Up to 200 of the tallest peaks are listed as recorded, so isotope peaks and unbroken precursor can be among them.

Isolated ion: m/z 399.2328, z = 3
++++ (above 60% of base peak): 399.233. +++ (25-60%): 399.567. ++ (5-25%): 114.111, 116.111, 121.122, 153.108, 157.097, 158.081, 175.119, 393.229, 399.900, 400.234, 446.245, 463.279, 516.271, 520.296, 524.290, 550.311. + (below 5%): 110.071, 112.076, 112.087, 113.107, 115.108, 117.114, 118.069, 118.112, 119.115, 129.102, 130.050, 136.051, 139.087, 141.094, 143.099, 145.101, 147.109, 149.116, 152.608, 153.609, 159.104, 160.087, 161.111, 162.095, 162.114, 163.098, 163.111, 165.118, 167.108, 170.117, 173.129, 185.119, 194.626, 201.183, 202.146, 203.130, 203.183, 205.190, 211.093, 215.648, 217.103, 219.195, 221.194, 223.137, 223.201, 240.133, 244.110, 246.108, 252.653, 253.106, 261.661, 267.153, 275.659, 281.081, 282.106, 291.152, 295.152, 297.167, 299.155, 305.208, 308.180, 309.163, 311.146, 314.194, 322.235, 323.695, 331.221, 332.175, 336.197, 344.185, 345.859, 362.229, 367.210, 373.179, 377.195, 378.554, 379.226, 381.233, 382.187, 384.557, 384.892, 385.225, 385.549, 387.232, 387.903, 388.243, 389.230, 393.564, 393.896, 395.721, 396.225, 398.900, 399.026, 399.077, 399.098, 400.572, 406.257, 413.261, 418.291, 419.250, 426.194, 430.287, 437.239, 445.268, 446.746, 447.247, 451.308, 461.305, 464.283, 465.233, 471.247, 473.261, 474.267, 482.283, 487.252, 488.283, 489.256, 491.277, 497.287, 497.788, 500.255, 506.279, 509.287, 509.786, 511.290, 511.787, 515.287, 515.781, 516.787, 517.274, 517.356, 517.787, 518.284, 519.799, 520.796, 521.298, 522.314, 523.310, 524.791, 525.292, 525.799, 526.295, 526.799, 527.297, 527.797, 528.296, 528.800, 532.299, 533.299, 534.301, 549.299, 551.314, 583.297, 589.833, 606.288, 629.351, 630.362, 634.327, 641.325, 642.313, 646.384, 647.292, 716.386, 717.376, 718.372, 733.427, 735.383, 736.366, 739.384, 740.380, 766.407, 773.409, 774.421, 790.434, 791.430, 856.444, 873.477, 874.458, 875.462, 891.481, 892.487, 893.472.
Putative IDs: {"[+304.2054]-TGSLCVRR": 0.99}
Theoretical neutral mass: 1194.6810 Da | Mass error: -3.7 ppm | Explained intensity: 59% | Cleavages seen: 7 of 7 | Precursor neutral mass: 1194.677 Da
Fragment annotation: 112.09 [imm(R-NH3)] | 113.11 [tag reporter] | 114.11 [tag reporter] | 115.11 [tag reporter] | 116.11 [tag reporter] | 117.11 [tag reporter] | 118.11 [tag reporter] | 119.12 [tag reporter] | 121.12 [tag reporter] | 175.12 [y1] | 215.65 [y3²⁺] | 267.15 [y4²⁺] | 314.19 [y2-NH3] | 323.70 [y5²⁺] | 331.22 [y2] | 367.21 [y6²⁺] | 393.23 [p-H2O³⁺] | 393.56 [p-H2O³⁺ isotope] | 393.90 [p-H2O³⁺ 2nd isotope] | 395.72 [y7²⁺] | 396.23 [y7²⁺ isotope] | 399.23 [p³⁺] | 399.57 [p³⁺ isotope] | 399.90 [p³⁺ 2nd isotope] | 400.23 [p³⁺ 3rd isotope] | 406.26 [b1] | 413.26 [y3-NH3] | 430.29 [y3] | 445.27 [b2-H2O] | 463.28 [b2] | 464.28 [b2 isotope] | 511.29 [b7²⁺] | 511.79 [b7²⁺ isotope] | 515.29 [y4-H2O] | 516.27 [y4-NH3] | 517.27 [y4-NH3 isotope] | 522.31 [a3] | 532.30 [b3-H2O] | 533.30 [y4] | 534.30 [y4 isotope] | 550.31 [b3] | 551.31 [b3 isotope] | 629.35 [y5-NH3] | 646.38 [y5] | 716.39 [y6-NH3] | 733.43 [y6] | 766.41 [b5] | 773.41 [y7-NH3] | 790.43 [y7]

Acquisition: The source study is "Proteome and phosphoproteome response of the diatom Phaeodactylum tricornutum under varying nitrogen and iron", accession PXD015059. Species of origin: Phaeodactylum tricornutum. Experimental condition: material: cells. The digestion used trypsin. MS used: LTQ Orbitrap Velos.